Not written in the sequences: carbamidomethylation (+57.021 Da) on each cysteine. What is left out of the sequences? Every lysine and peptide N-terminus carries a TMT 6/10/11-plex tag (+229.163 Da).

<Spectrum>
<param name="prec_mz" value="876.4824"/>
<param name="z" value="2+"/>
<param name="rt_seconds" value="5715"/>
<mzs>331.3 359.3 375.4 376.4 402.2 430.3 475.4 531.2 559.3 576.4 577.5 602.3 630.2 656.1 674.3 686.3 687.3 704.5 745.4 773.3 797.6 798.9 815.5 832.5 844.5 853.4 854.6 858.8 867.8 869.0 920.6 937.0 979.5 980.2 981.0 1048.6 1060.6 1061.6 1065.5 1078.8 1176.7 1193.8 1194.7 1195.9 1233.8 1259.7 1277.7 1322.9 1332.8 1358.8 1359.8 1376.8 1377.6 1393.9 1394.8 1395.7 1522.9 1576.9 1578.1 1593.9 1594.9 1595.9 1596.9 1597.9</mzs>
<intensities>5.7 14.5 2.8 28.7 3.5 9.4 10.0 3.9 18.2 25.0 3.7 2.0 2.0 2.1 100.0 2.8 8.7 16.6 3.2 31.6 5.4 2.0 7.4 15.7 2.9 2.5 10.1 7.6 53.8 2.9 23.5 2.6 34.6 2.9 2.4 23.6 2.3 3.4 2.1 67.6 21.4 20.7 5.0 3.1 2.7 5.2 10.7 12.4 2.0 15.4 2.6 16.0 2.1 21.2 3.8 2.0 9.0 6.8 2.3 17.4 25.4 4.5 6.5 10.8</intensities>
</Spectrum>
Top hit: EAEDVFQQTVK (prob. 0.99)
PTMs: only the fixed ones
Chemical formula: C72[13C]8H128N16[15N]2O25
Precursor mass error: -0.3 ppm
Share of listed intensity explained: 79%
Bond coverage: 10 of 10
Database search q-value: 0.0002
From protein: WH2 domain-containing protein (PAPYR_2160, A0ABQ8UQZ8)
Organism: Paratrimastix pyriformis
Identified fragments:
376.4 y1+
475.4 y2+
576.4 y3+
704.5 y4+
832.5 y5+
979.5 y6+
1078.8 y7+
1193.8 y8+
1322.9 y9+
1393.9 y10+
359.3 b1+
430.3 b2+
559.3 b3+
674.3 b4+
773.3 b5+
920.6 b6+
1048.6 b7+
1176.7 b8+
1277.7 b9+
815.5 y5-NH3+
1061.6 y7-NH3+
1259.7 b9-H2O+
1358.8 b10-H2O+
331.3 a1+
402.2 a2+
745.4 a5+
1376.8 b10+ or y10-NH3+
867.8 precursor-H2O++
577.5 y3+ isotope
1194.7 y8+ isotope
1394.8 y10+ isotope

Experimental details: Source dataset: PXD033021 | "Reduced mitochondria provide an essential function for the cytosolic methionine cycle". The sample material stems from Paratrimastix pyriformis. Recorded for this sample: material: cells; tmt channels: differential centrifugation subcellular fractions (LOPIT). Digestion enzyme: trypsin. Run on Orbitrap Fusion, fragmented with CID. Fragment tolerance: 0.5 m/z.